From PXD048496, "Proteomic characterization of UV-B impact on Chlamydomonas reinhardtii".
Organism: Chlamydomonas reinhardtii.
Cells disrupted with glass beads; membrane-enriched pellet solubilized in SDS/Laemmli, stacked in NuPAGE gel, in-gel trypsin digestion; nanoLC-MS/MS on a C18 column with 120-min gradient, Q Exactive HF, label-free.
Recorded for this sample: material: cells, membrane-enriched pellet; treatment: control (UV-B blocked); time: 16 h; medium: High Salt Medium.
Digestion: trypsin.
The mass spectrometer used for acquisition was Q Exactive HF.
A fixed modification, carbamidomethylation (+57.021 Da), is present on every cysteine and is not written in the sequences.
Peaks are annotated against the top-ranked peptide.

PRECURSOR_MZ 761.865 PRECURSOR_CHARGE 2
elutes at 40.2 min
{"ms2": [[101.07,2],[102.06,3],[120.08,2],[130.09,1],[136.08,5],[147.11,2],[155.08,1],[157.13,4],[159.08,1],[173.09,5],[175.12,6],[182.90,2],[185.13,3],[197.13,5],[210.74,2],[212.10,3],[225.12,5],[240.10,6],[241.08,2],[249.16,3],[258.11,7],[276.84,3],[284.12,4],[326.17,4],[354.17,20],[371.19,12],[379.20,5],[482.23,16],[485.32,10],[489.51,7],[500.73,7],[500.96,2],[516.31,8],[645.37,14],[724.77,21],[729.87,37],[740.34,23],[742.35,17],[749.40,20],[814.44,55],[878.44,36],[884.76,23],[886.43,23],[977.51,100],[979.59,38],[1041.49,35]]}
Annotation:
y1: 147.11
y6: 749.40
y7: 878.44
y8: 1041.49
b2: 225.12
b3: 354.17
b4: 482.23
y1-NH3: 130.09
y7-CH4SO: 814.44
y8-CH4SO: 977.51
a2: 197.13
a3: 326.17
precursor-CH4SO++: 729.87
int. LEQ: 371.19
immonium Q: 101.07
immonium E: 102.06
immonium Y: 136.08
First choice: (-17.03)-QLEQYEEAVM(+15.99)RK
Estimated probability: 99%
Modifications: cyclisation to pyroglutamate on the N-terminus and oxidation on M10 | Elemental formula: C65H103N17O23S | Matched intensity: 59% | Cleavages seen: 6 of 11 | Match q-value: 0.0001 | Protein match: Uncharacterized protein (CHLRE_01g000850v5, A8JD41) | Protein positions: 143-154 | Precursor neutral mass: 1521.715 Da | Stretches of unproven order: Q1-L2, E7-R11